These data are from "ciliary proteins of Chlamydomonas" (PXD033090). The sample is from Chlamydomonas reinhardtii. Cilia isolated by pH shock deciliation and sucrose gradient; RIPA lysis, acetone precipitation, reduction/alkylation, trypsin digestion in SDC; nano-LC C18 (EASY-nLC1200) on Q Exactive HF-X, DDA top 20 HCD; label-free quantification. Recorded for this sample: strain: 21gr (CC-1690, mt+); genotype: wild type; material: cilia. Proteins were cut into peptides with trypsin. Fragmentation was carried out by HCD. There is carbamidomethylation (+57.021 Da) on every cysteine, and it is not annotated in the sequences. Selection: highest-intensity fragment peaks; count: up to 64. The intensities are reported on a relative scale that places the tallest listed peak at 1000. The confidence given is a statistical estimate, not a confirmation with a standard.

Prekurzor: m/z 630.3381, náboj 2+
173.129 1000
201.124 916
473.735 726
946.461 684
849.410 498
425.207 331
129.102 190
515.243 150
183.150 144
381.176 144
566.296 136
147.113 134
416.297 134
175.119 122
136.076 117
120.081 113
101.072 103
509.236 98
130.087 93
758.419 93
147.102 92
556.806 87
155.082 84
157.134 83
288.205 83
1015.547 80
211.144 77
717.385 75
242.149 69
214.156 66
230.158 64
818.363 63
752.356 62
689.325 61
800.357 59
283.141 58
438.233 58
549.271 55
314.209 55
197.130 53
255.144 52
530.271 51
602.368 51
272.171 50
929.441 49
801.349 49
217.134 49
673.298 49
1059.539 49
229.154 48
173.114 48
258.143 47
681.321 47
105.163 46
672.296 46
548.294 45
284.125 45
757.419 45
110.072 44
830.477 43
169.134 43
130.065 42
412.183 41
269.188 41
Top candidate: SILPPADQYQK (prob. 0.99)
Chemical formula: C57H90N14O18; Error: +4.7 ppm; Intensity explained: 71%; Protein match: Intraflagellar transport protein 172 (IFT172, Q5DM57); Position in protein: 8-18; Residues the ladder does not order: S1-I2, Y9-Q10
Matched peaks: 101.072 -> immonium Q, 129.102 -> y1-H2O, 130.087 -> y1-NH3, 136.076 -> immonium Y, 147.113 -> y1, 173.129 -> a2, 183.150 -> internal-LP-CO, 201.124 -> b2, 211.144 -> internal-LP, 258.143 -> y2-NH3, 284.125 -> internal-PAD, 314.209 -> b3, 381.176 -> internal-PPAD, 412.183 -> internal-PADQ, 425.207 -> y7++, 438.233 -> y3, 473.735 -> y8++, 509.236 -> internal-PPADQ, 530.271 -> y9++, 549.271 -> y4-NH3, 566.296 -> y4, 672.296 -> internal-PPADQY, 681.321 -> y5, 752.356 -> y6, 849.410 -> y7, 929.441 -> y8-NH3, 946.461 -> y8, 1059.539 -> y9